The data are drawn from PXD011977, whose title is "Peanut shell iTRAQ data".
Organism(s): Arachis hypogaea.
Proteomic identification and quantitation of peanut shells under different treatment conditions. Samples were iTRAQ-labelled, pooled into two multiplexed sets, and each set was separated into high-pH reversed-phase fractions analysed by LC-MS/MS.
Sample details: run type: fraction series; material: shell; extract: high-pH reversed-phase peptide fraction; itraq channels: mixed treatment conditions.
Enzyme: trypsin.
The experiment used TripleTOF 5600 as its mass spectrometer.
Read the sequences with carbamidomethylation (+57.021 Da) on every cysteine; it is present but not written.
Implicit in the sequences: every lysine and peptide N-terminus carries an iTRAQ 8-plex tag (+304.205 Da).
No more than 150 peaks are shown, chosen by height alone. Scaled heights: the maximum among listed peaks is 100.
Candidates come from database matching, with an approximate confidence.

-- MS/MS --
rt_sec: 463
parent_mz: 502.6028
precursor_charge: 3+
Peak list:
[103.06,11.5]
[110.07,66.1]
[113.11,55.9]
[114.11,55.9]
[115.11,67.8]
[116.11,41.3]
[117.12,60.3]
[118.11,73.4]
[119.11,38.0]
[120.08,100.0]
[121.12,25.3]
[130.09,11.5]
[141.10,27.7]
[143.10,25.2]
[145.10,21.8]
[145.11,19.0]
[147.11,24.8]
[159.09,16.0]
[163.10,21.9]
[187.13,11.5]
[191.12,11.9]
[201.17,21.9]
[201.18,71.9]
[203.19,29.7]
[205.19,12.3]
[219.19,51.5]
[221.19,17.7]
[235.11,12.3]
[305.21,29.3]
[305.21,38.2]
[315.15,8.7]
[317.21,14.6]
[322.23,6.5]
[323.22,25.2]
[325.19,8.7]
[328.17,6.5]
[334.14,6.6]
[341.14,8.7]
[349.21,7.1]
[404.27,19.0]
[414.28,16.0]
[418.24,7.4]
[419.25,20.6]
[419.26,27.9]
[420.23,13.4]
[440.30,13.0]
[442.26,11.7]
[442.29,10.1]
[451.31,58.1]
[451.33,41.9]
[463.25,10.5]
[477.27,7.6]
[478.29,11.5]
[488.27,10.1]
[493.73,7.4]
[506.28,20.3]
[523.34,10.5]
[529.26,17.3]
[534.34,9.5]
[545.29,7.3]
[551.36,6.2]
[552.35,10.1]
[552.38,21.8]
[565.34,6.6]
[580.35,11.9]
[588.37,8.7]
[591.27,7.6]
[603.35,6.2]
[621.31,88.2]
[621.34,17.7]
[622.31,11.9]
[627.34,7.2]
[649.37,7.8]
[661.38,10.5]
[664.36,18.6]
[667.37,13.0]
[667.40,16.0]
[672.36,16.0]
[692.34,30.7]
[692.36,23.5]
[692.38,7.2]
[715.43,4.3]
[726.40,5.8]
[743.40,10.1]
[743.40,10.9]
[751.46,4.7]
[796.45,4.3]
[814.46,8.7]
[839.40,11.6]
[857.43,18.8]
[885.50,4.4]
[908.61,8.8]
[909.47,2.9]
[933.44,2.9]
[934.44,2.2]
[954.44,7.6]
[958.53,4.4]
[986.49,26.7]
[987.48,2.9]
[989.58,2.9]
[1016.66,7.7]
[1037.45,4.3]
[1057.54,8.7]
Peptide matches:
1. NSDAFDTK - almost certain, 99%
Formula: C51[13C]14H104N16[15N]2O22; Monoisotopic mass: 1504.7983 Da; Precursor mass error: -7.8 ppm; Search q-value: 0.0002; Order taken from the database: none
Fragment matches: tag reporter 113.11, tag reporter 114.11, tag reporter 115.11, tag reporter 116.11, tag reporter 117.12, tag reporter 118.11, tag reporter 119.11, tag reporter 121.12, whole tag 305.21, y3-H2O++ 325.19, b1 419.25, y1 451.33, a2 478.29, b2-H2O 488.27, b2 506.28, y2 552.38, b3 621.31, b3 isotope 622.31, y3-H2O 649.37, a4 664.36, y3 667.40, b4 692.36, y4-H2O 796.45, y4 814.46, y5 885.50, b6 954.44